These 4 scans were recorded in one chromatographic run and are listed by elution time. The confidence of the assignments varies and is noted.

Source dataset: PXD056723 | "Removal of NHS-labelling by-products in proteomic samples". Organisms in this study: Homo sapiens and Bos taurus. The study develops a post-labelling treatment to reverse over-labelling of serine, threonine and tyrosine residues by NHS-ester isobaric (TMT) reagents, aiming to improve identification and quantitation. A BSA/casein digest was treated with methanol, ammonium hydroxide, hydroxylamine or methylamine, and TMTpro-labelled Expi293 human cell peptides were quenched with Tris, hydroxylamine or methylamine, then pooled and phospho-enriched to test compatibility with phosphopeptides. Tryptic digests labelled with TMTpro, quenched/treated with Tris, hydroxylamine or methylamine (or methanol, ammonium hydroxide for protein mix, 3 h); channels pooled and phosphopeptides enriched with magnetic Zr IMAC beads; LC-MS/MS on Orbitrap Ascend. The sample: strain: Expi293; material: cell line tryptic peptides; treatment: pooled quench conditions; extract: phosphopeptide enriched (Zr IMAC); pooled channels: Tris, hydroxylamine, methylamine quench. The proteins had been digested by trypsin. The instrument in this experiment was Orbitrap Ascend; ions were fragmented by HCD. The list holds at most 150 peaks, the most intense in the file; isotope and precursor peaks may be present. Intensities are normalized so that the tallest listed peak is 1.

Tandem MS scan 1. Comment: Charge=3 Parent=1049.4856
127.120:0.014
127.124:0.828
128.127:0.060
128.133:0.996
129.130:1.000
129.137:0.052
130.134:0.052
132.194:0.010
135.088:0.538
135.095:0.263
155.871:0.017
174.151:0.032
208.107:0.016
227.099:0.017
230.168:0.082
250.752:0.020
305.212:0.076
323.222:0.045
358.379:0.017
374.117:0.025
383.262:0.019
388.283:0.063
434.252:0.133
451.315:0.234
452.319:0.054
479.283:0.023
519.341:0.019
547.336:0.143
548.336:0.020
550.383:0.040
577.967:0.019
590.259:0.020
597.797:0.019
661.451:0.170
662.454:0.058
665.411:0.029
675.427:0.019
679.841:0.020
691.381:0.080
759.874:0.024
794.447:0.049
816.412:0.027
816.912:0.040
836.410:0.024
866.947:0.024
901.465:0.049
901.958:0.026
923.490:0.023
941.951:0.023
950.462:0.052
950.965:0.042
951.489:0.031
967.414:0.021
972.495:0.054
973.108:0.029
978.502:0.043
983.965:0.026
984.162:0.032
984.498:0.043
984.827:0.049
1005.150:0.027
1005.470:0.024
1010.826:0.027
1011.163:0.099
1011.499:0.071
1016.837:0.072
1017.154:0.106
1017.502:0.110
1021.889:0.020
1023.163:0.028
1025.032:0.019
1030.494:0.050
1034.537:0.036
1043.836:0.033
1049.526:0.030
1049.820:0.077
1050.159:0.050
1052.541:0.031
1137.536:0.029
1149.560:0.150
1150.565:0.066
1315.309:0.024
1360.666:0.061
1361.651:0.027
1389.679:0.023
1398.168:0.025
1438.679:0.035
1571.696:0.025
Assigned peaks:
451.315: y1 +K[TMTpro]
661.451: y3 +PL
434.252: b1 +[TMTpro]-E
547.336: b2 +I
1034.537: b6
1149.560: b7 +D
1360.666: b9 +PN
950.462: y15-98^2
1017.502: b6-17
519.341: a2
1016.837: prec-98^3
305.212: intact tag
127.120: reporter ion
127.124: reporter ion
128.127: reporter ion
128.133: reporter ion
129.130: reporter ion
129.137: reporter ion
130.134: reporter ion
452.319: y1 isotope
548.336: b2 isotope
662.454: y3 isotope
950.965: y15-98^2 isotope
1150.565: b7 isotope
ID: [TMTpro]-EIPFNEDPNPNTHS[Phospho]SGPST[Phospho]PLK[TMTpro]
Assignment confidence: 20%
Close rivals: [TMTpro]-EIPFNEDPNPNTHSS[Phospho]GPST[Phospho]PLK[TMTpro] [15%]; [TMTpro]-EIPFNEDPNPNTHSSGPS[Phospho]T[Phospho]PLK[TMTpro] [10%]; [TMTpro]-EIPFNEDPNPNTHS[Phospho]S[Phospho]GPSTPLK[TMTpro] [10%]; other [45%]

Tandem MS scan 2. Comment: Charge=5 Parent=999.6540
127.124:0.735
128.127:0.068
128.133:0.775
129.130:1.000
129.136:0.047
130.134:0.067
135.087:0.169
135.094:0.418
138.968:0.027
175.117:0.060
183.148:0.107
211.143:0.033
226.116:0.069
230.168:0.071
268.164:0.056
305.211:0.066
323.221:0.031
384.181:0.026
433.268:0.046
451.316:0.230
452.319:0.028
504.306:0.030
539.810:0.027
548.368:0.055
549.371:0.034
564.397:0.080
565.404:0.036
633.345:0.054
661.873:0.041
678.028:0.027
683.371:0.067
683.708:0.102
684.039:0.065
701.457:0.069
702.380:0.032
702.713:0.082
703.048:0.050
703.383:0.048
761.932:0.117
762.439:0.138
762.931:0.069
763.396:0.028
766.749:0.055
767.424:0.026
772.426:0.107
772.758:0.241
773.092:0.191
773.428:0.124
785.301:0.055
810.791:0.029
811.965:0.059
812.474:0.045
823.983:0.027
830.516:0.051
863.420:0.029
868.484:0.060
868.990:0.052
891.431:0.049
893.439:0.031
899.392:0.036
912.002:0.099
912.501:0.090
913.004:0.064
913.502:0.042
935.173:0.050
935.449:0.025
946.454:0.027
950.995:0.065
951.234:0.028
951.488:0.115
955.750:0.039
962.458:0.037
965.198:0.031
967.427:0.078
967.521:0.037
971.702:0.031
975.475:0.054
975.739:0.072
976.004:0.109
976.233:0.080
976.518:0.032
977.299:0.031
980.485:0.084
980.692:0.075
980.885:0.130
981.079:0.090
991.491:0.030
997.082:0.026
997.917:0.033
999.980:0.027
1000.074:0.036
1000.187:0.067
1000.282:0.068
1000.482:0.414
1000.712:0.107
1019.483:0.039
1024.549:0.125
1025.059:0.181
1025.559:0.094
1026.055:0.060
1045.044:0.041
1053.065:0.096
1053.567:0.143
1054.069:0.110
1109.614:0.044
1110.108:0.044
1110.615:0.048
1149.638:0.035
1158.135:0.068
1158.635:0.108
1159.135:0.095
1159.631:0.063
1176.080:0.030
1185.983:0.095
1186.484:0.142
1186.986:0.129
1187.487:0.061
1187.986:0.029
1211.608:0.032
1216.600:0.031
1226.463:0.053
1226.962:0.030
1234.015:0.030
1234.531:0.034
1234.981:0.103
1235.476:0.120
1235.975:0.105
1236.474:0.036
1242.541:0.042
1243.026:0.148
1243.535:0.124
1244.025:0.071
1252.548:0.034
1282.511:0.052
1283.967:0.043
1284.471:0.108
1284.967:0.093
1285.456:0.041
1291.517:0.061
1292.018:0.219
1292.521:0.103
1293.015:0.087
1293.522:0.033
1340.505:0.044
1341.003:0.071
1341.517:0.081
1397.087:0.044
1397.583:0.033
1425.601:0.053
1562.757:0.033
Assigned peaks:
451.316: y1 +K[TMTpro]
564.397: y2 +L
701.457: y3 +H
661.873: y8^2
761.932: y10^2 +SL
868.484: y12^2 +NV
912.002: y13^2 +S
1024.549: y15^2 +PQ
683.371: y15^3
1053.065: y16^2 +G
702.380: y16^3
1109.614: y17^2 +L
1158.135: y18^2 +P
772.426: y18^3
433.268: b2 +[TMTpro]-GA
504.306: b3 +A
633.345: b4 +E
891.431: b6 +EE
1019.483: b7 +Q
1226.463: b19^2
1283.967: b20^2 +D
1340.505: b21^2 +I
967.521: y14-17^2
997.917: b16-98^2
1234.981: b20-98^2
1291.517: b21-98^2
991.491: a7
268.164: int PLG
305.211: intact tag
127.124: reporter ion
128.127: reporter ion
128.133: reporter ion
129.130: reporter ion
129.136: reporter ion
130.134: reporter ion
452.319: y1 isotope
565.404: y2 isotope
683.708: y15^3 isotope
684.039: y15^3 2nd isotope
762.439: y10^2 isotope
772.758: y18^3 isotope
773.092: y18^3 2nd isotope
773.428: y18^3 3rd isotope
868.990: y12^2 isotope
912.501: y13^2 isotope
913.004: y13^2 2nd isotope
913.502: y13^2 3rd isotope
1025.059: y15^2 isotope
1025.559: y15^2 2nd isotope
1026.055: y15^2 3rd isotope
1053.567: y16^2 isotope
1054.069: y16^2 2nd isotope
1110.108: y17^2 isotope
1110.615: y17^2 2nd isotope
1158.635: y18^2 isotope
1159.135: y18^2 2nd isotope
1159.631: y18^2 3rd isotope
1226.962: b19^2 isotope
1235.476: b20-98^2 isotope
1235.975: b20-98^2 2nd isotope
1236.474: b20-98^2 3rd isotope
1284.471: b20^2 isotope
1284.967: b20^2 2nd isotope
1341.003: b21^2 isotope
ID: [TMTpro]-GAAEEEQQDS[Phospho]GS[Phospho]EPRGDEDDIPLGPQSNVSLLDQHQHLK[TMTpro]
Assignment confidence: 99%
Formula: C190[13C]14H325N55[15N]4O82P2 | Calculated monoisotopic mass: 4993.2901 Da | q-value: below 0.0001

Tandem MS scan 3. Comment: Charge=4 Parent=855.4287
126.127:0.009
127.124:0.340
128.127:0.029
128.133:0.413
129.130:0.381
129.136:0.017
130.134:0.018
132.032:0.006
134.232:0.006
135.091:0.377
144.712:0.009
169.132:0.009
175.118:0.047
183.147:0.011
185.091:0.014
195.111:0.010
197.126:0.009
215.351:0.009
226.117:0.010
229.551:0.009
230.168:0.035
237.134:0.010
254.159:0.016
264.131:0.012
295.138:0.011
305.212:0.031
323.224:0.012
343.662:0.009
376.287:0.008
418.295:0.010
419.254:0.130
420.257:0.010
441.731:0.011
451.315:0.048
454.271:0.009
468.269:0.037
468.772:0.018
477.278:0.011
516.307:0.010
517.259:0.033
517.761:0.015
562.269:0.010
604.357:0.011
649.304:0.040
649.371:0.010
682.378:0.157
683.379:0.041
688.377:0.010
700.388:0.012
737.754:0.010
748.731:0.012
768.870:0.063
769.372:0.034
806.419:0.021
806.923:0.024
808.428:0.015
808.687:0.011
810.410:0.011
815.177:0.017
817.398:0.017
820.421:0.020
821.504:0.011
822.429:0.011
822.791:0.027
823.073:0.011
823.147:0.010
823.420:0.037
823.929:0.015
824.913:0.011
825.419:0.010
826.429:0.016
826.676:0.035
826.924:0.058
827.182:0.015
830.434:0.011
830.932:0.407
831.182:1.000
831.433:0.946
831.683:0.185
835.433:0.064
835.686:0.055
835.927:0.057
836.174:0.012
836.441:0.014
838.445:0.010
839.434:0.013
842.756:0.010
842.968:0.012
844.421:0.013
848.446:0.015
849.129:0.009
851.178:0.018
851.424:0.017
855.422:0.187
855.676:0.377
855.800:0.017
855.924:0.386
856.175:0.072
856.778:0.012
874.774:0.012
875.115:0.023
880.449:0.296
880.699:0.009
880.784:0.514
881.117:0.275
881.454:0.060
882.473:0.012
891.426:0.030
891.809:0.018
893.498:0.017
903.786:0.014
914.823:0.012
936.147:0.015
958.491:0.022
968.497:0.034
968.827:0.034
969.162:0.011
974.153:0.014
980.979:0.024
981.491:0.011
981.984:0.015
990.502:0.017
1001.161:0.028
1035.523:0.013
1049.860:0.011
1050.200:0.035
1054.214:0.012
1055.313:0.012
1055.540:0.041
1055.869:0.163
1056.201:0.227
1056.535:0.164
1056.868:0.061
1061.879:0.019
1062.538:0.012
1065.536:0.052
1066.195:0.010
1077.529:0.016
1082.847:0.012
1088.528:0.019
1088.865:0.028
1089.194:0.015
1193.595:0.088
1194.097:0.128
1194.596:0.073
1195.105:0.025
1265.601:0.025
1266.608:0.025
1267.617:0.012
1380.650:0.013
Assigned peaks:
175.118: y1 +R
562.269: y5
649.304: y6 +S
891.426: y8 +LE
990.502: y9 +V
1077.529: y10 +S
1265.601: y12 +ST
768.870: y14^2 +RD
980.979: y18^2
1193.595: y22^2
880.449: y24^3 +PR
419.254: b1 +[TMTpro]-N
516.307: b2 +P
517.259: b6^2
810.410: b19^3
682.378: b4-98
468.269: b6-98^2
830.932: prec-98^4
851.178: prec-17^4
855.422: prec^4
305.212: intact tag
126.127: reporter ion
127.124: reporter ion
128.127: reporter ion
128.133: reporter ion
129.130: reporter ion
129.136: reporter ion
130.134: reporter ion
420.257: b1 isotope
468.772: b6-98^2 isotope
517.761: b6^2 isotope
683.379: b4-98 isotope
769.372: y14^2 isotope
831.182: prec-98^4 isotope
831.433: prec-98^4 2nd isotope
831.683: prec-98^4 3rd isotope
851.424: prec-17^4 isotope
855.676: prec^4 isotope
855.924: prec^4 2nd isotope
856.175: prec^4 3rd isotope
880.784: y24^3 isotope
881.117: y24^3 2nd isotope
881.454: y24^3 3rd isotope
1194.097: y22^2 isotope
1194.596: y22^2 2nd isotope
1195.105: y22^2 3rd isotope
1266.608: y12 isotope
1267.617: y12 2nd isotope
ID: [TMTpro]-NPPS[Phospho]PRPSQLPVLDRDSTSVLESC[Carbamidomethyl]GLGR
Assignment confidence: 98%
Formula: C135[13C]7H238N41[15N]2O50PS | Calculated monoisotopic mass: 3417.7037 Da | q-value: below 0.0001 | Protein: Helicase SRCAP (SRCAP, Q6ZRS2)

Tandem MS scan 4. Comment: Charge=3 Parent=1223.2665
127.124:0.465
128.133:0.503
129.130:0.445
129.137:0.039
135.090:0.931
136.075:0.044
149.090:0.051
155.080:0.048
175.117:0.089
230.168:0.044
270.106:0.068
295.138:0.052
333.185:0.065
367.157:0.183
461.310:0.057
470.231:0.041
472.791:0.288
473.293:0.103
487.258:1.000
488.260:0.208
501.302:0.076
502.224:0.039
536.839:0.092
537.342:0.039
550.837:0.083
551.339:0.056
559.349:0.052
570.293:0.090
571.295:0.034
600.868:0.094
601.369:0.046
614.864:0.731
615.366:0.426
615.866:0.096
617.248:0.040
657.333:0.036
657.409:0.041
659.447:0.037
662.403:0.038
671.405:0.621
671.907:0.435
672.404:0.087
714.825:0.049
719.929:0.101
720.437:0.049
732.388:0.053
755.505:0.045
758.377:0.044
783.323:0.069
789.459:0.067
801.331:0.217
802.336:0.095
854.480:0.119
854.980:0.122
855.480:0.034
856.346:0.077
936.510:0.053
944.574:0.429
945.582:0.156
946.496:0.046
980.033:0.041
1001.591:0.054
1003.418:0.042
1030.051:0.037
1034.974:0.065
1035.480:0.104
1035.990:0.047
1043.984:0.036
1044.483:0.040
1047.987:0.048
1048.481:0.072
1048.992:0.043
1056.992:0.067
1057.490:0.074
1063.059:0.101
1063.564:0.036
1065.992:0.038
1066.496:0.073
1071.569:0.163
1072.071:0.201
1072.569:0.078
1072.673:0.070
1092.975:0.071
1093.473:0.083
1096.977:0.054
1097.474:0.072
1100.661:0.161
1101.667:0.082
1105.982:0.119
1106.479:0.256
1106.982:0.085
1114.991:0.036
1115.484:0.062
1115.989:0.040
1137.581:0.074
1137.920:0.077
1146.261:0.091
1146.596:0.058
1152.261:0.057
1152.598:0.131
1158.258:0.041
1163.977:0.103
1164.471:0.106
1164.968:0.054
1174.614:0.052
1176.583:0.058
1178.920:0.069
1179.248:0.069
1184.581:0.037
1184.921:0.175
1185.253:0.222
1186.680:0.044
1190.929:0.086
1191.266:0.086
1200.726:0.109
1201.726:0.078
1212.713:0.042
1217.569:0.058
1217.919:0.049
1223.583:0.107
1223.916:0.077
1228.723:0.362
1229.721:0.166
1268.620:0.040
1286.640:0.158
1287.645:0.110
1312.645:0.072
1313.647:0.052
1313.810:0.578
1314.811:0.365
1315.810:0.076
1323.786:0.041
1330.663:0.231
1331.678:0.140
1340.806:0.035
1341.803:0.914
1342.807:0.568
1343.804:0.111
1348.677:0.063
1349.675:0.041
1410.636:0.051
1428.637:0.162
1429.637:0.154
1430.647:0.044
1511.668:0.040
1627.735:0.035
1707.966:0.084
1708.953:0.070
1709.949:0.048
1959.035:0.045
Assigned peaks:
175.117: y1 +R
333.185: y3 +GT
487.258: y5 +PG
856.346: y8 +STT[Phospho]
1003.418: y9 +F
1428.637: y14
714.825: y14^2
1163.977: y22^2
461.310: b1 +[TMTpro]-R
659.447: b3 +VV
944.574: b6 +LGD
472.791: b6^2
1001.591: b7 +G
501.302: b7^2
1100.661: b8 +V
550.837: b8^2
1228.723: b9 +Q
614.864: b9^2
1341.803: b10 +L
671.405: b10^2
719.929: b11^2 +P
1707.966: b14 +PGD
854.480: b14^2
1030.051: b17^2 +YST
470.231: y5-17
570.293: y6-98
758.377: y8-98
1330.663: y14-98
1410.636: y14-18
1511.668: y15-98
1114.991: y22-98^2
755.505: b4-17
1323.786: b10-18
662.403: b10-18^2
1071.569: b18-98^2
1072.673: a8
1200.726: a9
1313.810: a10
1217.569: prec-17^3
155.080: int PG
270.106: int PGD
367.157: int PPGD
617.248: int PPGDYS
136.075: immonium Y
127.124: reporter ion
128.133: reporter ion
129.130: reporter ion
129.137: reporter ion
473.293: b6^2 isotope
488.260: y5 isotope
551.339: b8^2 isotope
571.295: y6-98 isotope
615.366: b9^2 isotope
615.866: b9^2 2nd isotope
671.907: b10^2 isotope
672.404: b10^2 2nd isotope
720.437: b11^2 isotope
854.980: b14^2 isotope
855.480: b14^2 2nd isotope
945.582: b6 isotope
1072.071: b18-98^2 isotope
1072.569: b18-98^2 2nd isotope
1101.667: b8 isotope
1115.484: y22-98^2 isotope
1115.989: y22-98^2 2nd isotope
1164.471: y22^2 isotope
1164.968: y22^2 2nd isotope
1201.726: a9 isotope
1229.721: b9 isotope
1314.811: a10 isotope
1315.810: a10 2nd isotope
1331.678: y14-98 isotope
1342.807: b10 isotope
1343.804: b10 2nd isotope
1429.637: y14 isotope
1430.647: y14 2nd isotope
ID: [TMTpro]-RVVLGDGVQLPPGDYSTT[Phospho]PGGTLFSTT[Phospho]PGGTR
Assignment confidence: 85%
Close rivals: other [15%]
Formula: C148[13C]7H250N40[15N]2O56P2 | Calculated monoisotopic mass: 3666.7657 Da | Protein: Eukaryotic translation initiation factor 4E-binding protein 1 (EIF4EBP1, Q13541)